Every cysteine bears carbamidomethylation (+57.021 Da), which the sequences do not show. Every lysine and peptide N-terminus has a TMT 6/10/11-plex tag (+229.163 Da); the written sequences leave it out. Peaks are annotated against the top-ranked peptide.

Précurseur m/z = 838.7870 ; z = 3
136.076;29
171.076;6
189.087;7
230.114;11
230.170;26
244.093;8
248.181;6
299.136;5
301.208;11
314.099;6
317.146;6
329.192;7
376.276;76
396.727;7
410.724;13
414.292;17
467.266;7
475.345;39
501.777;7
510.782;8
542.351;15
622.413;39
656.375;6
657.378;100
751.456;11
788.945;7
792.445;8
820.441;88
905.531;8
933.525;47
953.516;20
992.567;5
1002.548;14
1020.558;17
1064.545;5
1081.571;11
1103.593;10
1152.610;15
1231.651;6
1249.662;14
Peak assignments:
* 376.276 = y1
* 475.345 = y2
* 622.413 = y3
* 751.456 = y4
* 953.516 = y6
* 1081.571 = y7
* 1152.610 = y8
* 301.208 = b1
* 414.292 = b2
* 542.351 = b3
* 657.378 = b4
* 820.441 = b5
* 933.525 = b6
* 1020.558 = b7
* 1249.662 = b9
* 1064.545 = y7-NH3
* 1002.548 = b7-H2O
* 1103.593 = b8-H2O
* 1231.651 = b9-H2O
* 792.445 = a5
* 905.531 = a6
* 992.567 = a7
* 171.076 = internal-ST-H2O
* 189.087 = internal-ST
* 230.114 = internal-TQ
* 244.093 = internal-QD
* 299.136 = internal-STQ-H2O
* 317.146 = internal-STQ
* 136.076 = imm(Y)
* 230.170 = tag ion
What it could be:
1) AIQDYLSTQLAQDSEFVK - 99%
Elemental formula: C107[13C]8H182N24[15N]2O36
Precursor mass error: -1.1 ppm
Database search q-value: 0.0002
Source protein: Phosphatidylinositol 3,4,5-trisphosphate 5-phosphatase 1 (INPP5D, Q92835)
Order not fixed by the main ion series: T8-Q9, D13-S14

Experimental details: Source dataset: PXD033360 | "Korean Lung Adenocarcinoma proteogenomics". The specimen is from Homo sapiens. Protease used: trypsin. MS2 spectra: HCD, acquired on Q Exactive.